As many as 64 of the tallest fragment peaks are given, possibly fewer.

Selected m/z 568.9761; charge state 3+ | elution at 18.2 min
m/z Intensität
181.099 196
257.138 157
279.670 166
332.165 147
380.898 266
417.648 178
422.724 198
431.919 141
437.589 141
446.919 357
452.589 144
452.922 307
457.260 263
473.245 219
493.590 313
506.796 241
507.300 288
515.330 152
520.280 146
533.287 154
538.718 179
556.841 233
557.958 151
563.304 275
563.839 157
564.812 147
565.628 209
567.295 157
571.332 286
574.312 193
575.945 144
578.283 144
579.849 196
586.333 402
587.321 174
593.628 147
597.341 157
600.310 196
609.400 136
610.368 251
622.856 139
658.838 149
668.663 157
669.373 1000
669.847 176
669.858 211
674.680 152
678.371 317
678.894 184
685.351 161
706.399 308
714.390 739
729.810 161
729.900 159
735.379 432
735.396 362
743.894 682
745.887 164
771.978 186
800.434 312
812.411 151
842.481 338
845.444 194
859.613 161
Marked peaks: 473.245 (b4) | 586.333 (b5) | 714.390 (b6) | 842.481 (b7) | 457.260 (b8²⁺) | 506.796 (b9²⁺) | 678.371 (b12²⁺) | 743.894 (b13²⁺) | 800.434 (b14²⁺) | 332.165 (y3-H2O) | 669.373 (b12-H2O²⁺) | 669.858 (b12-NH3²⁺) | 735.379 (b13-NH3²⁺) | 563.304 (prec-NH3³⁺) | 507.300 (b9²⁺ iso1)
Match: TRQSLQKAVQQSMLS - 99%
Modifications: none
Formula: C70H125N23O24S
Monoisotopic mass: 1703.8989 Da
Backbone bonds with an ion: 9 of 14
Stretches of unproven order: T1-S4, Q10-S12

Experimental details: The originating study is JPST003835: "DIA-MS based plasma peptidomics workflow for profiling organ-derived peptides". Organism: Mus musculus. Sample details: material: cerebellum; extract: endogenous peptide extract. No protease was added before measurement. The instrument in this experiment was timsTOF HT.